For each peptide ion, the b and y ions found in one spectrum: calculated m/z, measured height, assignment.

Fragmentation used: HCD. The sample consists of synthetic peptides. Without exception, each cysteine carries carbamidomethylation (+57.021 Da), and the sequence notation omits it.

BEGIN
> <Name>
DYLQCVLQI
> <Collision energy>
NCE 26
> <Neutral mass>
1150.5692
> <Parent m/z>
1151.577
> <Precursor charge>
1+
           MZ    norm. int.           ion
-----------------------------------------
       260.16         11.70            y2
       392.18         25.15            b3
       520.24         32.81            b4
       632.34         15.38            y5
       680.27         61.28            b5
       779.34        100.00            b6
       892.42         74.85            b7
      1020.48         29.59            b8
END

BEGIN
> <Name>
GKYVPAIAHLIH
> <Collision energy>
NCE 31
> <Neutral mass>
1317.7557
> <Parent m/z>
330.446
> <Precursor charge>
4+
           MZ    norm. int.           ion
-----------------------------------------
       156.08        100.00            y1
       186.12         42.02            b2
       235.15         18.40         y6+++
       260.16         21.30          y4++
       269.16         29.54            y2
       291.18         16.64         y8+++
       295.67         30.32          y5++
       349.19         50.39            b3
       352.22         11.29          y6++
       382.24         23.57            y3
       387.73         12.72          y7++
       436.26         13.33          y8++
       448.26         18.90            b4
       519.30         14.11            y4
       590.34         22.55            y5
       703.42          5.12            y6
END

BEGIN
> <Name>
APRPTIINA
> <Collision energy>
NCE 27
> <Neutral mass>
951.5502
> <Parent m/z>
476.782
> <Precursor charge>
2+
           MZ    norm. int.           ion
-----------------------------------------
       204.10         42.97            y2
       317.18          5.84            y3
       318.70          2.82          b6++
       325.20          3.58            b3
       375.24          5.35          b7++
       432.26          8.39          b8++
       441.26          0.84          y8++
       523.30          9.01            b5
       636.38        100.00            b6
       749.47         87.30            b7
       863.51          6.31            b8
       881.52          0.88            y8
END

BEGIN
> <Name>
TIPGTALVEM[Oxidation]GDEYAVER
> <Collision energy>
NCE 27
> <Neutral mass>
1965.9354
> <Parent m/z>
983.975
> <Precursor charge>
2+
           MZ    norm. int.           ion
-----------------------------------------
       175.12          2.40            y1
       215.14          2.36            b2
       304.16          2.71            y2
       403.23          1.79            y3
       474.27          1.87            y4
       541.30          0.67            b6
       637.33          1.83            y5
       654.38          1.04            b7
       749.35          0.69         y13++
       753.45          0.92            b8
       766.37          3.04            y6
       799.87          0.58         y14++
       876.91        100.00         y16++
       881.40          0.88            y7
       933.45          0.43         y17++
       938.42          5.46            y8
      1029.53          0.42           b10
      1085.46          4.84            y9
      1214.50         12.78           y10
      1313.57          9.74           y11
      1426.65          4.49           y12
      1497.69          2.71           y13
      1598.74          0.74           y14
      1655.76          0.54           y15
      1752.81          3.36           y16
END

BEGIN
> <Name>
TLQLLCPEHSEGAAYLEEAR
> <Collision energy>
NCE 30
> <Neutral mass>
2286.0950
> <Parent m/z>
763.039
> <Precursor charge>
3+
           MZ    norm. int.           ion
-----------------------------------------
       175.12         10.63            y1
       215.14         45.39            b2
       246.16         13.62            y2
       343.20         52.69            b3
       375.20          9.39            y3
       456.28         23.51            b4
       504.24         24.22            y4
       569.37          4.39            b5
       617.33         25.98            y5
       666.81         37.38         y12++
       731.33          5.20         y13++
       754.36         16.10         b14++
       779.86        100.00         y14++
       859.88         95.02         y15++
       916.42         68.12         y16++
       922.46         10.76            y8
       972.96         61.33         y17++
       979.48         28.15            y9
      1036.99         34.38         y18++
      1108.53         17.64           y10
      1195.56         30.10           y11
      1332.62         14.23           y12
      1558.71         13.90           y14
END

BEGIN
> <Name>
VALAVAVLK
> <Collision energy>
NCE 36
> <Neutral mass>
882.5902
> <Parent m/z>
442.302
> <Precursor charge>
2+
           MZ    norm. int.           ion
-----------------------------------------
       147.11         23.52            y1
       171.11        100.00            b2
       260.20         57.47            y2
       284.20         56.88            b3
       355.23         75.20            b4
       359.27         27.69            y3
       430.30         43.16            y4
       454.30         28.10            b5
       525.34          8.97            b6
       529.37         32.91            y5
       600.41         62.35            y6
       713.49         38.84            y7
       784.53         24.96            y8
END

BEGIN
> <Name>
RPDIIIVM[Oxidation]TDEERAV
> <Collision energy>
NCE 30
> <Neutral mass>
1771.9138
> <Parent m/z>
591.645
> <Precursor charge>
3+
           MZ    norm. int.           ion
-----------------------------------------
       118.09          7.42            y1
       189.12          3.31            y2
       254.16          2.40            b2
       298.18          3.88          b5++
       345.22          6.85            y3
       354.72         15.58          b6++
       369.19          6.90            b3
       404.26         15.64          b7++
       474.27         12.68            y4
       477.78          8.53          b8++
       482.27         17.85            b4
       483.71          6.70          y8++
       533.25          5.73          y9++
       595.36         70.41            b5
       603.31         24.71            y5
       708.44        100.00            b6
       718.34         34.11            y6
       792.91          4.10         b13++
       807.51         43.33            b7
       819.38         58.89            y7
       954.54          9.17            b8
       966.42         28.49            y8
      1065.49          8.98            y9
END

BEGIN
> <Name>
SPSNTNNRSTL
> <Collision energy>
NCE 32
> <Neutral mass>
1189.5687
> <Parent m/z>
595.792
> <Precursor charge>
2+
           MZ    norm. int.           ion
-----------------------------------------
       132.10          6.74            y1
       185.09         43.68            b2
       233.15          8.40            y2
       272.12         10.84            b3
       386.17         12.18            b4
       552.28         67.19         y10++
       590.33         11.38            y5
       704.37         52.15            y6
       805.42         56.54            y7
       919.46         35.11            y8
      1006.49        100.00            y9
END

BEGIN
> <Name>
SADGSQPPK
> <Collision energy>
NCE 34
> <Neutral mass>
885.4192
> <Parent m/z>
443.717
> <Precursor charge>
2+
           MZ    norm. int.           ion
-----------------------------------------
       147.11         10.02            y1
       159.08         26.81            b2
       244.17         22.41            y2
       274.10          3.52            b3
       331.12          1.26            b4
       341.22        100.00            y3
       469.28          1.46            y4
       613.33         19.06            y6
       728.36         39.06            y7
       799.39          1.76            y8
END

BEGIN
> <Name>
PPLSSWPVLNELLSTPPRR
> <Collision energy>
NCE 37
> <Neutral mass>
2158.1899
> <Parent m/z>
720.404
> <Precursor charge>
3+
           MZ    norm. int.           ion
-----------------------------------------
       175.12         41.26            y1
       195.11          6.06            b2
       308.20          8.70            b3
       395.23          9.09            b4
       525.33         18.16            y4
       648.38         11.21         y11++
       668.34         20.72            b6
       713.41         17.22            y6
       746.44        100.00         y13++
       826.49          7.32            y7
       839.48         17.69         y14++
       864.46         17.59            b8
       882.99         28.08         y15++
       926.51         67.77         y16++
       939.57         10.41            y8
       977.55         10.72            b9
       983.05         30.52         y17++
      1031.58         33.15         y18++
      1220.63          7.45           b11
      1295.74          6.82           y11
      1491.86          9.19           y13
END

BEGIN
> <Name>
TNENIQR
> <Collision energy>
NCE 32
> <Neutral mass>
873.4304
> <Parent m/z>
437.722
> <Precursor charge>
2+
           MZ    norm. int.           ion
-----------------------------------------
       175.12         35.45            y1
       216.10         35.01            b2
       303.18         35.69            y2
       416.26         32.91            y3
       530.30         34.99            y4
       659.35        100.00            y5
       773.39         12.65            y6
END